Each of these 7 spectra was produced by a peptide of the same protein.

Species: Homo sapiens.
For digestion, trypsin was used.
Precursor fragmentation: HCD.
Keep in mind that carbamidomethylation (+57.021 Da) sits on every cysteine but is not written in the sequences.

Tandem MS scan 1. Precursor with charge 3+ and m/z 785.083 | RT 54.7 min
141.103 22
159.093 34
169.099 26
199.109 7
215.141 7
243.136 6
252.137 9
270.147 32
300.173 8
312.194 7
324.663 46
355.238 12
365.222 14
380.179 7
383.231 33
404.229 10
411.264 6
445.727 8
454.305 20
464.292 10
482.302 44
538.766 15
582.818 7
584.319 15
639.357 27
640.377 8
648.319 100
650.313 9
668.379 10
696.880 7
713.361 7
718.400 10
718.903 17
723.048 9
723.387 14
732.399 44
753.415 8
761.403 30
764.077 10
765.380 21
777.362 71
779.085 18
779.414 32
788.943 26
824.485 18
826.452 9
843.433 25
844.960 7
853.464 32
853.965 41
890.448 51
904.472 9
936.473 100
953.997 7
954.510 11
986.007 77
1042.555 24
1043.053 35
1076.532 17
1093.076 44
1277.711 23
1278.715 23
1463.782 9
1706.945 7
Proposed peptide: APTLVWRPGGELWIEPM[Oxidation]GTAR
Reliability: 0.99
Peak identities:
| m/z | ion |
|---|---|
| 141.103 | a2 |
| 159.093 | imm W |
| 169.099 | b2 |
| 199.109 | internal-PT |
| 215.141 | internal-TL |
| 243.136 | internal-EL |
| 252.137 | b3-18 |
| 270.147 | b3 |
| 300.173 | internal-LW |
| 312.194 | internal-PTL |
| 324.663 | y6^2 |
| 355.238 | a4 |
| 365.222 | b4-18 |
| 380.179 | y7-18^2 |
| 383.231 | b4 |
| 404.229 | y4 |
| 411.264 | internal-PTLV |
| 445.727 | y8^2 |
| 454.305 | a5 |
| 464.292 | b5-18 |
| 482.302 | b5 |
| 538.766 | y9^2 |
| 582.818 | b11^2 |
| 584.319 | y6-64 |
| 639.357 | b12^2 |
| 648.319 | y6 |
| 668.379 | b6 |
| 713.361 | y7-64 |
| 723.387 | b13-18^2 |
| 732.399 | b13^2 |
| 761.403 | y20^3 |
| 765.380 | y14^2 |
| 777.362 | y7 |
| 779.085 | precursor-18^3 |
| 779.414 | precursor-17^3 |
| 788.943 | b14^2 |
| 824.485 | b7 |
| 826.452 | y8-64 |
| 843.433 | y15^2 |
| 853.464 | b15^2 |
| 853.965 | b15^2 isotope |
| 890.448 | y8 |
| 904.472 | y16-64^2 |
| 936.473 | y16^2 |
| 986.007 | y17^2 |
| 1042.555 | y18^2 |
| 1043.053 | y18^2 isotope |
| 1076.532 | y9 |
| 1093.076 | y19^2 |
| 1277.711 | b12 |
| 1278.715 | b12 isotope |
| 1463.782 | b13 |

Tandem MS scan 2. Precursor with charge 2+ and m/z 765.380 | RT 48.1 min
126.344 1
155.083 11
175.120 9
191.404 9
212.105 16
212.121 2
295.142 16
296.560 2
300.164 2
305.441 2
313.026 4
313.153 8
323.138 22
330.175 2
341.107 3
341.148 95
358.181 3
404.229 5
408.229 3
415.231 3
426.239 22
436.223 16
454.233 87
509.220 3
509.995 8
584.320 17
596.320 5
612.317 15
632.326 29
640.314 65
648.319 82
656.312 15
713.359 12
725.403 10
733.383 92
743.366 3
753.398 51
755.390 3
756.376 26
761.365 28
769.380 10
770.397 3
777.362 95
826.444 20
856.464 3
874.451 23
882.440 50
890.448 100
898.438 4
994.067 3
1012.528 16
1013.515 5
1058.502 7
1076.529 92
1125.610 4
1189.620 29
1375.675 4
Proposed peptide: PGGELWIEPM[Oxidation]GTAR
Reliability: 0.99
Peak identities:
| m/z | ion |
|---|---|
| 155.083 | b2 |
| 175.120 | y1 |
| 212.105 | b3 |
| 313.153 | a4 |
| 323.138 | b4-18 |
| 341.148 | b4 |
| 404.229 | y4 |
| 426.239 | a5 |
| 436.223 | b5-18 |
| 454.233 | b5 |
| 584.320 | y6-64 |
| 612.317 | a6 |
| 640.314 | b6 |
| 648.319 | y6 |
| 713.359 | y7-64 |
| 725.403 | a7 |
| 733.383 | precursor-64^2 |
| 753.398 | b7 |
| 756.376 | precursor-18^2 |
| 777.362 | y7 |
| 826.444 | y8-64 |
| 882.440 | b8 |
| 890.448 | y8 |
| 1012.528 | y9-64 |
| 1076.529 | y9 |
| 1125.610 | y10-64 |
| 1189.620 | y10 |
| 1375.675 | y12 |

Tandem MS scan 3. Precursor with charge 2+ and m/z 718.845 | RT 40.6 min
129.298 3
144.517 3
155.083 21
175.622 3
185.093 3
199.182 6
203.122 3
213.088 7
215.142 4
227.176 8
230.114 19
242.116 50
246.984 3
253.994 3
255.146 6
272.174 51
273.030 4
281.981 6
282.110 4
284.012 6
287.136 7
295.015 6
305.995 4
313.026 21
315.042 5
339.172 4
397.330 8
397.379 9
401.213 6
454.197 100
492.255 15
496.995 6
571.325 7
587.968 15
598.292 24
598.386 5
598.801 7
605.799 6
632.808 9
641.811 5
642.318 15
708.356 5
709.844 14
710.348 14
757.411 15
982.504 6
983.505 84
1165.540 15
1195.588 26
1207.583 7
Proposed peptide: PGSPDPEWGLQ[Deamidated]PR
Reliability: 0.90
Peak identities:
| m/z | ion |
|---|---|
| 155.083 | b2 |
| 185.093 | internal-SP |
| 213.088 | internal-PD |
| 242.116 | b3 |
| 255.146 | y2-17 |
| 272.174 | y2 |
| 339.172 | b4 |
| 401.213 | y3 |
| 454.197 | b5 |
| 492.255 | y8^2 |
| 571.325 | y5 |
| 598.292 | y10^2 |
| 632.808 | y11-18^2 |
| 641.811 | y11^2 |
| 709.844 | precursor-18^2 |
| 710.348 | precursor-18^2 isotope |
| 757.411 | y6 |
| 983.505 | y8 |
| 1165.540 | b11 |
| 1195.588 | y10 |

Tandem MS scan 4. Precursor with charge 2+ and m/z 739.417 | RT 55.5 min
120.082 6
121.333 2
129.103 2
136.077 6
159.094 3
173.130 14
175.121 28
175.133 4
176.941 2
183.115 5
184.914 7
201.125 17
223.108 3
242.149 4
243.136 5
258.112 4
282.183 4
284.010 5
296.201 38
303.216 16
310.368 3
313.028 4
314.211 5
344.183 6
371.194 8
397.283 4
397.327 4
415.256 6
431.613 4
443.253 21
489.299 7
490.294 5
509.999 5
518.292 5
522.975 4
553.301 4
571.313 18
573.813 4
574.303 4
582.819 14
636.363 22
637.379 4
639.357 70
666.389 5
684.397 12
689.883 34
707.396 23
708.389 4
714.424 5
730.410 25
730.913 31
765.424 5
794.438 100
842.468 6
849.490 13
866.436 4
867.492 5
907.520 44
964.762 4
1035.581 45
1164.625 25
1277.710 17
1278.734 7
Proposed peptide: VTLEQISAFWKR
Reliability: 0.99
Peak identities:
| m/z | ion |
|---|---|
| 120.082 | imm F |
| 159.094 | imm W |
| 173.130 | a2 |
| 175.121 | y1 |
| 183.115 | b2-18 |
| 201.125 | b2 |
| 242.149 | internal-QI |
| 243.136 | internal-LE |
| 258.112 | internal-EQ |
| 296.201 | b3-18 |
| 303.216 | y2 |
| 314.211 | b3 |
| 344.183 | internal-TLE |
| 371.194 | internal-LEQ |
| 415.256 | a4 |
| 443.253 | b4 |
| 489.299 | y3 |
| 518.292 | y8^2 |
| 553.301 | b5-18 |
| 571.313 | b5 |
| 573.813 | y9-18^2 |
| 574.303 | y9-17^2 |
| 582.819 | y9^2 |
| 636.363 | y4 |
| 639.357 | y10^2 |
| 666.389 | b6-18 |
| 684.397 | b6 |
| 689.883 | y11^2 |
| 730.410 | precursor-18^2 |
| 730.913 | precursor-18^2 isotope |
| 794.438 | y6 |
| 842.468 | b8 |
| 907.520 | y7 |
| 1035.581 | y8 |
| 1164.625 | y9 |
| 1277.710 | y10 |

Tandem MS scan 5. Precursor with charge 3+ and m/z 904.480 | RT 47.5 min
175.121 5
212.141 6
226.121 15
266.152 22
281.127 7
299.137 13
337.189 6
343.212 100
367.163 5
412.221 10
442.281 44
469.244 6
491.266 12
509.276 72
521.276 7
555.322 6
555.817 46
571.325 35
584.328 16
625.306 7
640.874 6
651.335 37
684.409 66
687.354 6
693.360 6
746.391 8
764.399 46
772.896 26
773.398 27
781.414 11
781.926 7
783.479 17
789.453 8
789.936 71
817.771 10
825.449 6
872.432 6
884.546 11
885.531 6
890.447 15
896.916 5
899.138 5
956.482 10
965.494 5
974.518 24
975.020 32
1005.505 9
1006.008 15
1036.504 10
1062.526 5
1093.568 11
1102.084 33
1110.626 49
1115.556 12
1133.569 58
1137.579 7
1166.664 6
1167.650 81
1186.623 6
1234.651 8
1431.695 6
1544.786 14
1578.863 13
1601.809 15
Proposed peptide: ATAPPAPSAPNSAPSNLGPQ[Deamidated]TVLEVPAR
Reliability: 0.99
Peak identities:
| m/z | ion |
|---|---|
| 175.121 | y1 |
| 226.121 | b3-18 |
| 266.152 | internal-APP |
| 281.127 | internal-PNS-18 |
| 299.137 | internal-PNS |
| 337.189 | internal-APPA |
| 343.212 | y3 |
| 412.221 | internal-PSNL |
| 442.281 | y4 |
| 469.244 | internal-PSNLG |
| 491.266 | b6-18 |
| 509.276 | b6 |
| 521.276 | internal-PPAPSA |
| 555.817 | y10^2 |
| 571.325 | y5 |
| 584.328 | y11^2 |
| 640.874 | y12^2 |
| 684.409 | y6 |
| 693.360 | b8 |
| 746.391 | b9-18 |
| 764.399 | b9 |
| 781.414 | y15-17^2 |
| 783.479 | y7 |
| 789.936 | y15^2 |
| 825.449 | y16^2 |
| 974.518 | y19^2 |
| 975.020 | y19^2 isotope |
| 1062.526 | b12 |
| 1093.568 | y22-17^2 |
| 1102.084 | y22^2 |
| 1110.626 | y10 |
| 1115.556 | b13-18 |
| 1133.569 | b13 |
| 1167.650 | y11 |
| 1234.651 | y25^2 |
| 1431.695 | b16 |
| 1544.786 | b17 |
| 1578.863 | y15 |
| 1601.809 | b18 |

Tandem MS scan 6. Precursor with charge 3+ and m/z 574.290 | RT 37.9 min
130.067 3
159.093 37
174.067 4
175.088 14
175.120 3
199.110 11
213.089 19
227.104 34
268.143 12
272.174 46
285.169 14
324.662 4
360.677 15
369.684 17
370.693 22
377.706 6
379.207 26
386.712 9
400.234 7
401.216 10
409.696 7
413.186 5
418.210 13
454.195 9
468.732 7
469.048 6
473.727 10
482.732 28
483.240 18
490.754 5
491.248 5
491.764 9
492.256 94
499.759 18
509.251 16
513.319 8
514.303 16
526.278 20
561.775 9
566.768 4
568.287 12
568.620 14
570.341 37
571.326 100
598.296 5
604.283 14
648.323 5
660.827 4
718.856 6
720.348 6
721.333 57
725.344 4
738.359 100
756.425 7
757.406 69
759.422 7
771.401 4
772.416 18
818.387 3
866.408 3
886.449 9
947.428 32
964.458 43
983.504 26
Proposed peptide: QRPGSPDPEWGLQ[Deamidated]PR
Reliability: 0.99
Peak identities:
| m/z | ion |
|---|---|
| 159.093 | imm W |
| 175.120 | y1 |
| 199.110 | internal-PE-28 |
| 213.089 | internal-PD |
| 227.104 | internal-PE |
| 268.143 | b2-17 |
| 272.174 | y2 |
| 285.169 | b2 |
| 360.677 | b7-18^2 |
| 369.684 | b7^2 |
| 370.693 | y6-17^2 |
| 379.207 | y6^2 |
| 401.216 | y3 |
| 409.696 | b8-17^2 |
| 413.186 | internal-PEW |
| 418.210 | b8^2 |
| 454.195 | internal-PGSPD |
| 473.727 | b9-18^2 |
| 482.732 | b9^2 |
| 492.256 | y8^2 |
| 509.251 | b5-17 |
| 514.303 | y4 |
| 526.278 | b5 |
| 566.768 | b10-18^2 |
| 568.287 | precursor-18^3 |
| 568.620 | precursor-17^3 |
| 571.326 | y5 |
| 598.296 | y10^2 |
| 604.283 | b11^2 |
| 660.827 | b12^2 |
| 718.856 | y13^2 |
| 720.348 | b7-18 |
| 721.333 | b7-17 |
| 725.344 | b13^2 |
| 738.359 | b7 |
| 757.406 | y6 |
| 818.387 | b8-17 |
| 886.449 | y7 |
| 947.428 | b9-17 |
| 964.458 | b9 |
| 983.504 | y8 |

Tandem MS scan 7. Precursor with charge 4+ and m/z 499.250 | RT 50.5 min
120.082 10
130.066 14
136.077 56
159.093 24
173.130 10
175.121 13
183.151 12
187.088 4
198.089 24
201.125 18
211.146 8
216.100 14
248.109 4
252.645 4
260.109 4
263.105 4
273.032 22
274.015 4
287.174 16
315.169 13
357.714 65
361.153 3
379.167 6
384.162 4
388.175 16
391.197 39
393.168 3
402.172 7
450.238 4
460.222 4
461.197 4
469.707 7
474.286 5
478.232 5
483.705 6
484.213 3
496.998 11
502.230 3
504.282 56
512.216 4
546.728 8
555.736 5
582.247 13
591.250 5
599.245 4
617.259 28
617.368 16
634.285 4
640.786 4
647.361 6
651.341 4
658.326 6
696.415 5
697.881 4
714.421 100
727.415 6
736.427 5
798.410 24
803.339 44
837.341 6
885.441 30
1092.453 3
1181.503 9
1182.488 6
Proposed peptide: ERSEDWYGSAVPLLTDR
Reliability: 0.99
Peak identities:
| m/z | ion |
|---|---|
| 136.077 | imm Y |
| 159.093 | imm W |
| 175.121 | y1 |
| 183.151 | internal-PL-28 |
| 198.089 | internal-GSA-18 |
| 211.146 | internal-PL |
| 216.100 | internal-GSA |
| 252.645 | y4^2 |
| 315.169 | internal-GSAV |
| 357.714 | y6^2 |
| 379.167 | internal-YGSA |
| 391.197 | y3 |
| 393.168 | b6-18^2 |
| 402.172 | b6^2 |
| 483.705 | b7^2 |
| 502.230 | b4 |
| 504.282 | y4 |
| 512.216 | b8^2 |
| 546.728 | b9-18^2 |
| 555.736 | b9^2 |
| 582.247 | b10-18^2 |
| 591.250 | b10^2 |
| 599.245 | b5-18 |
| 617.259 | b5 |
| 617.368 | y5 |
| 640.786 | b11^2 |
| 696.415 | y6-18 |
| 714.421 | y6 |
| 803.339 | b6 |
| 1092.453 | b9-18 |
| 1181.503 | b10 |

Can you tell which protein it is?
Transmembrane protein C16orf54 (C16orf54, Q6UWD8).

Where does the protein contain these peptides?
APTLVWRPGGELWIEPMGTAR (69-89), PGGELWIEPMGTAR (76-89), ERSEDWYGSAVPLLTDR (90-106), ATAPPAPSAPNSAPSNLGPQTVLEVPAR (121-148), QRPGSPDPEWGLQPR (190-204), PGSPDPEWGLQPR (192-204), VTLEQISAFWKR (205-216).

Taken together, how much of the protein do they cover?
42% of the protein: 93 of 224 residues.